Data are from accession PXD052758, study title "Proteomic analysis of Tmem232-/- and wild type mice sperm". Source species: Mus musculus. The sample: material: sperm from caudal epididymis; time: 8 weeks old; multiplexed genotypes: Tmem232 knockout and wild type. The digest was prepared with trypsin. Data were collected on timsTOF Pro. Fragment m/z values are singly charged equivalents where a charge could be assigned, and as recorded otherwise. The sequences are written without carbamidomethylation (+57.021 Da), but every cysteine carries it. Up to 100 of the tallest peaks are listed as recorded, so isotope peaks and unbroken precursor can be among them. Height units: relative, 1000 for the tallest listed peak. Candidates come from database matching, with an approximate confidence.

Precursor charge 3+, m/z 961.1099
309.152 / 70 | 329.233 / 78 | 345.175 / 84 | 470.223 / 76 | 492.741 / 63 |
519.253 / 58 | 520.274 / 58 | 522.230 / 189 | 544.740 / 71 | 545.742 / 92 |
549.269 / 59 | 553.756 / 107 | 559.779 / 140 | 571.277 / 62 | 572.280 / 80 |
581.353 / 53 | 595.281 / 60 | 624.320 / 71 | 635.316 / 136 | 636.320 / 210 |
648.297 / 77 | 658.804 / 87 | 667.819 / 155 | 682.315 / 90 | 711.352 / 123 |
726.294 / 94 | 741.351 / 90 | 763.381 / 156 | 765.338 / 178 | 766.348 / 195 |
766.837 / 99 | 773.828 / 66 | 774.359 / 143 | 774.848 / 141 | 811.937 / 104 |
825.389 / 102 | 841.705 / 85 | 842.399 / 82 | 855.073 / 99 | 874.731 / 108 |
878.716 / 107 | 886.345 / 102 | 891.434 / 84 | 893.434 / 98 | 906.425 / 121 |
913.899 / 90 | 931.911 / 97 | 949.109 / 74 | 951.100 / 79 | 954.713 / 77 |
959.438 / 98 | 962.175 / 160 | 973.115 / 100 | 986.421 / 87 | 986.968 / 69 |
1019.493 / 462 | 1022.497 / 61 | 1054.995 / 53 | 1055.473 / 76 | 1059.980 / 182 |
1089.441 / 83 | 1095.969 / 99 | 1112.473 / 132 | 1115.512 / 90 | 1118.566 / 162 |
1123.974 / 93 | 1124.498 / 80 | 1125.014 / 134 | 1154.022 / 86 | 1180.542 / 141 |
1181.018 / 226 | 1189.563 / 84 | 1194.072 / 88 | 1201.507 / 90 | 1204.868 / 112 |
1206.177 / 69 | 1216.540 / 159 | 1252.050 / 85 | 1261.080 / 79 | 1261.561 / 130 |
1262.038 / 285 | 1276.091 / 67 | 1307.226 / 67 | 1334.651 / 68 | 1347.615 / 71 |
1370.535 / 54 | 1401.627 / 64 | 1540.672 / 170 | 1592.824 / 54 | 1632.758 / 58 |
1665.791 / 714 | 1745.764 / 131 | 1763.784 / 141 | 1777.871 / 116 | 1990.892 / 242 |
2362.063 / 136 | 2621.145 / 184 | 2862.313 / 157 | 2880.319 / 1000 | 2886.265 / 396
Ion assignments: 1665.79 (y14), 1019.49 (y8), 1990.89 (b18), 522.23 (y4), 1059.98 (b19++), 765.34 (b14-H2O++), 1118.57 (y9), 1216.54 (b11), 763.38 (y6), 667.82 (y11++), 774.36 (b14++), 1763.78 (b16), 1180.54 (b21++), 559.78 (y9++), 635.32 (y5), 1745.76 (b16-H2O), 959.44 (b9), 931.91 (b17++), 741.35 (y12++), 1115.51 (b20-NH3++), 658.80 (y11-H2O++), 1252.05 (b22-NH3++), 891.43 (y7), 345.18 (b3), 648.30 (b12-H2O++), 544.74 (b10++), 309.15 (y5-H2O++), 1334.65 (y11), 571.28 (b5), 1055.00 (y18++)
Likeliest peptide: KSEPETTGEEQPSFSEVQQQLCNTK (99%)
Theoretical neutral mass: 2880.3083 Da | Bonds covered: 14 of 24 | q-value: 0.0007 | Organism: Mus musculus | Measured neutral mass: 2880.308 Da | Order taken from the database: K1-E3, P4-E5, G8-E9, P12-S13, S15-E16, C22-K25